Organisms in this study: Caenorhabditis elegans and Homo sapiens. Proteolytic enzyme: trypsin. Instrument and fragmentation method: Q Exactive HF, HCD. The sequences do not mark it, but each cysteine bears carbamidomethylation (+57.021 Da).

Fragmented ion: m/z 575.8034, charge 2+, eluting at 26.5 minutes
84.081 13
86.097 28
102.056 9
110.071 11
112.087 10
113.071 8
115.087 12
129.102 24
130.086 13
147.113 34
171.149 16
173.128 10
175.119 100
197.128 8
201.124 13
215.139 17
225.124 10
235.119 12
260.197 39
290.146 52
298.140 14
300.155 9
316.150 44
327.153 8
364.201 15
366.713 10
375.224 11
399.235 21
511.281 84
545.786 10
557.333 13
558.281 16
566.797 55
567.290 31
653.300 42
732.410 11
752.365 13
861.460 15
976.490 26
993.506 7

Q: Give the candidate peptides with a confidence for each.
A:
1) EIRVPHEDR | 99%

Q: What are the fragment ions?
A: 175.119 = y1 | 290.146 = y2 | 653.300 = y5 | 327.153 = y5++ | 752.365 = y6 | 511.281 = y8++ | 399.235 = b3 | 732.410 = b6 | 366.713 = b6++ | 861.460 = b7 | 976.490 = b8 | 225.124 = b2-H2O | 102.056 = a1 | 215.139 = a2 | 566.797 = precursor-H2O++ | 567.290 = precursor-NH3++ | 197.128 = VP internal | 235.119 = PH internal | 86.097 = imm(L/I) | 110.071 = imm(H) | 112.087 = imm(R-NH3)

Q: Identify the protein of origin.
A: Plectin/eS10 N-terminal domain-containing protein (rps-10, O01869, Caenorhabditis elegans), residues 98 to 106.

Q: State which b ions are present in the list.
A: b3, b6, b7 and b8.